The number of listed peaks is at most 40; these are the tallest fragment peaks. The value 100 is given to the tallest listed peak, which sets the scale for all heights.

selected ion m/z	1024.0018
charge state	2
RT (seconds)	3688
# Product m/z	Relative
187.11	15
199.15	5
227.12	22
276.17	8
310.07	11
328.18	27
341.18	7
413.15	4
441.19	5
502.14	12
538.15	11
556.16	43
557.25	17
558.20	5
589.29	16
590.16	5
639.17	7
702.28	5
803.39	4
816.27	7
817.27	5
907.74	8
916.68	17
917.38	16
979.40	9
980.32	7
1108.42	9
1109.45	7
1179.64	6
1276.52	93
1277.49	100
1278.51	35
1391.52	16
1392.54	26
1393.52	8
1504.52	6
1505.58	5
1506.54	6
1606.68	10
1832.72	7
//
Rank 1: TLPETLDPAEYN[Deamidated]ISPETR
Confidence: 0.55
Could also be: TLPETLDPAEYNISPETR isolated at M+1 (confidence 0.30)
From protein: NADH dehydrogenase [ubiquinone] 1 beta subcomplex subunit 4 (NDUFB4, O95168); Protein's organism: Homo sapiens
Fragment assignments, taking the likeliest candidate: a2 (187.11) | y2 (276.17) | a4 (413.15) | b4 (441.19) | y4 (502.14) | y5 (589.29) | y5 isotope (590.16) | y11^2 (639.17) | y6 (702.28) | y16^2 (916.68) | y11 (1277.49) | y11 isotope (1278.51) | y12 (1392.54) | y12 isotope (1393.52) | y14 (1606.68) | y16 (1832.72)

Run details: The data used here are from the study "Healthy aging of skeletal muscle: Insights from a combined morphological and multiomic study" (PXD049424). Material from Homo sapiens was analysed. Conditions of this sample: material: skeletal muscle biopsy; clinical group: healthy (no neuromuscular disorder); extract: whole tissue protein lysate, tryptic digest. Proteins were subjected to digestion with trypsin. Instrument = Orbitrap Fusion Lumos; fragmentation = HCD. Fragment masses are of low resolution, good to about 0.5 m/z.